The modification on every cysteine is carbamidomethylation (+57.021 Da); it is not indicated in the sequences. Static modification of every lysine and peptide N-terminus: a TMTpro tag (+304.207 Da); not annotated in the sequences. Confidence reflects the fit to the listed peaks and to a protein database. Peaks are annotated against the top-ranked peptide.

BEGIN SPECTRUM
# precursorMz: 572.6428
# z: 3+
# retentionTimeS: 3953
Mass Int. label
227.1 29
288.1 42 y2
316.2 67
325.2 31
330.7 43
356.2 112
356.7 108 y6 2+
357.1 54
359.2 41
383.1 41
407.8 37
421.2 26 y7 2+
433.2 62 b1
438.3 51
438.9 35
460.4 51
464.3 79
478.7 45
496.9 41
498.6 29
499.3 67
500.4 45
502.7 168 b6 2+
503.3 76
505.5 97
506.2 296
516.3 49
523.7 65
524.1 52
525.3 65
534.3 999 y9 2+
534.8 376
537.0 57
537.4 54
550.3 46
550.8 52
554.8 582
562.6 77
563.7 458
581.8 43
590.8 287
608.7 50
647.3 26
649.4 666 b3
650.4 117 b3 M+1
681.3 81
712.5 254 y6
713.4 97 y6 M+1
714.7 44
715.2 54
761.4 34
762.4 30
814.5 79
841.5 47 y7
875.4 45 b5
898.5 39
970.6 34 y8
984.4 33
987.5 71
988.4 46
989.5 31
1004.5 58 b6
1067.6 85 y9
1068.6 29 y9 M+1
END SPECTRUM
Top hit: QSEPEEPDLVLR (confidence 0.99)
Mods: only the fixed ones
Chemical formula: C68[13C]7H123N17[15N]2O26
Mass error: +0.2 ppm
Cleavages seen: 6 of 11
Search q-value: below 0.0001
Protein match: Beta-lactamase class C penicillin binding protein (KY5_7014c, A0A291QKD1)

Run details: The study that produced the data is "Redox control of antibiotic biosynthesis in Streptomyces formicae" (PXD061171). The material is from Streptomyces formicae. Conditions of this sample: material: whole-cell biomass; medium: SFM agar; time: 5 days growth. Cleavage enzyme: trypsin. Acquisition details: instrument Orbitrap Eclipse, fragmentation CID. The fragment scans are low resolution (about ±0.5 m/z).